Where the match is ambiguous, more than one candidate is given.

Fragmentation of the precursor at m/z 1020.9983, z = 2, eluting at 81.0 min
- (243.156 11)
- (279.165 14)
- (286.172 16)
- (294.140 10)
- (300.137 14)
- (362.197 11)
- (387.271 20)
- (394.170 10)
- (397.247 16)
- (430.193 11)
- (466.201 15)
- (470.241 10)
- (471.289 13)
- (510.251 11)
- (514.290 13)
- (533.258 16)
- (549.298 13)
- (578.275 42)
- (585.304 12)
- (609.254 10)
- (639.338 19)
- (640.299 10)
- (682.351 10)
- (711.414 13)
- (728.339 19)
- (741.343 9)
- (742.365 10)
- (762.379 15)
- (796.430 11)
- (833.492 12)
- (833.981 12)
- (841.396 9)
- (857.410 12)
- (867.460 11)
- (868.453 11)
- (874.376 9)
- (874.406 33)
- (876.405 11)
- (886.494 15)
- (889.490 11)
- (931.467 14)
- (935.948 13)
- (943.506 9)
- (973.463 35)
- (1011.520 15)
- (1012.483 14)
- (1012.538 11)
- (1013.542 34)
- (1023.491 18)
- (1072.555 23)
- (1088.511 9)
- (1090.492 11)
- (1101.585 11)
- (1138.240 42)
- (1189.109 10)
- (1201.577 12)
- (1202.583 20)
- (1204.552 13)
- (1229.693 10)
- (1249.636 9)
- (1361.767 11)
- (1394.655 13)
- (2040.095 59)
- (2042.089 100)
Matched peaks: 640.30 = y5+, 874.41 = y7+ +FS, 973.46 = y8+ +V, 1088.51 = y9+ +D, 1201.58 = y10+ +L, 286.17 = b3+ +TAL, 578.28 = b5+ +EY, 741.34 = b6+ +Y, 1012.48 = parent-NH3++
ID: TALEYYVLDVFSNESYK - secure, 99%
Mods: none; Cleavages seen: 8 of 16; Protein match: Phenazine biosynthesis protein PhzF family (SAMN05444388_10847, A0A1M5R8F8); Location: 5-21; Observed mass: 2039.982 Da

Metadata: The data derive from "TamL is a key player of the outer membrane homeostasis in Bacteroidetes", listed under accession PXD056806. The sample was taken from Flavobacterium johnsoniae. Sample conditions: medium: CYE medium. Proteins were cut into peptides with trypsin. For these measurements the instrument was timsTOF Pro.